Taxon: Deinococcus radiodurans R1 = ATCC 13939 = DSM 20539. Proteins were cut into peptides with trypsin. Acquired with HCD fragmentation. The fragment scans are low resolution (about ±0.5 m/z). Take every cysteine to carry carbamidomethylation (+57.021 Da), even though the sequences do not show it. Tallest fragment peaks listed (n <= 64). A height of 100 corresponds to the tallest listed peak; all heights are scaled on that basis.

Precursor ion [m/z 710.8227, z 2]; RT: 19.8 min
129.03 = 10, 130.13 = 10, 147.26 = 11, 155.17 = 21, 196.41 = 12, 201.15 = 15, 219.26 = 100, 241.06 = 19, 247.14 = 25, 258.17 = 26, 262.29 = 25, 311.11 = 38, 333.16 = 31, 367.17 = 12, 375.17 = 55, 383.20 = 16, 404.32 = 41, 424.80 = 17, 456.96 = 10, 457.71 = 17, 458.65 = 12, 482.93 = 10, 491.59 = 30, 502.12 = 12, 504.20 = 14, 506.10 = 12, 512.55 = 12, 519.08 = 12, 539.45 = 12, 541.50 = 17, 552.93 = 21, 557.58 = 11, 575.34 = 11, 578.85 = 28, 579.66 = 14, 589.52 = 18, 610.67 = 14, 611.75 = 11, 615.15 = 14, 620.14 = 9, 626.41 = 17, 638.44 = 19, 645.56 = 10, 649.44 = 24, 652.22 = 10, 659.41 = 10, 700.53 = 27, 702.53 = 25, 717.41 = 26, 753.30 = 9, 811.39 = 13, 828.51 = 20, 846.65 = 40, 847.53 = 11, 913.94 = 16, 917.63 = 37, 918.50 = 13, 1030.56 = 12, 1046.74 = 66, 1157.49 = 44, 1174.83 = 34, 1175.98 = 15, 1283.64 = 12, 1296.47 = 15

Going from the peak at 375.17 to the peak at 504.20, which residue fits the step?
A gap of 129.03 fits glutamate (E), residue mass 129.04.

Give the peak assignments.
mz,ion
147.26,y1 +K
262.29,y2 +D
333.16,y3 +A
404.32,y4 +A
589.52,y6 +NA
717.41,y7 +Q
846.65,y8 +E
917.63,y9 +A
1046.74,y10 +E
1174.83,y11 +Q
247.14,b2 +M[+15.9949]V
375.17,b3 +Q
504.20,b4 +E
575.34,b5 +A
130.13,y1-NH3
700.53,y7-NH3
828.51,y8-H2O
219.26,a2
847.53,y8 M+1
918.50,y9 M+1
1175.98,y11 M+1

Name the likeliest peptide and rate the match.
1) M[+15.9949]VQEAEQNAAADK [0.99]

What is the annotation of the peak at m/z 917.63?
You are looking at y9 at m/z 917.63, which corresponds to the last 9 residues (AEQNAAADK), charge 1+.